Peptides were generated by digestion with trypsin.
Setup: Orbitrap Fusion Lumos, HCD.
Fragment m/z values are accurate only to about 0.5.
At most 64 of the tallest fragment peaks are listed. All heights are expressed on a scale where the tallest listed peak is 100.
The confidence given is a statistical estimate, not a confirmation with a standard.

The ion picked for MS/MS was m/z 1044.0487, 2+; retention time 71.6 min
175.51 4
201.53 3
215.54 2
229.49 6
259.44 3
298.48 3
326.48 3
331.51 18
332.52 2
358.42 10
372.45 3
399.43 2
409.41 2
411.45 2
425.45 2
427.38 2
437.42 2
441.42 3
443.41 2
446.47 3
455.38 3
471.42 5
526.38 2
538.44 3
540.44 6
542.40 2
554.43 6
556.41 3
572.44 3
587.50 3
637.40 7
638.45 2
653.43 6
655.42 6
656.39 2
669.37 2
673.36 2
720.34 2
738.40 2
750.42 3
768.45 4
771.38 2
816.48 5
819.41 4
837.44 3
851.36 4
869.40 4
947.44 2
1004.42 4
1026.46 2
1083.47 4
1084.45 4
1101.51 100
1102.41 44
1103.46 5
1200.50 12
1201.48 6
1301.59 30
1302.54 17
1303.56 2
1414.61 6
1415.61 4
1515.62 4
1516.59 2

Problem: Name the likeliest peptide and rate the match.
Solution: {"VEELTTITVPGGTITEDGVR": "near certain"}

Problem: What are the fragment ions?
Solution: 1101.51 y11; 1102.41 y11 13C; 1301.59 y13; 331.51 y3; 1302.54 y13 13C; 1200.50 y12; 358.42 b3; 655.42 b6-H2O; 1414.61 y14; 1201.48 y12 13C; 1084.45 y11-NH3; 869.40 b8-H2O; 1415.61 y14 13C; 1004.42 y10; 768.45 b7-H2O; 1515.62 y15; 673.36 b6; 947.44 y9; 656.39 b6-H2O 13C; 1516.59 y15 13C; 771.38 y7-H2O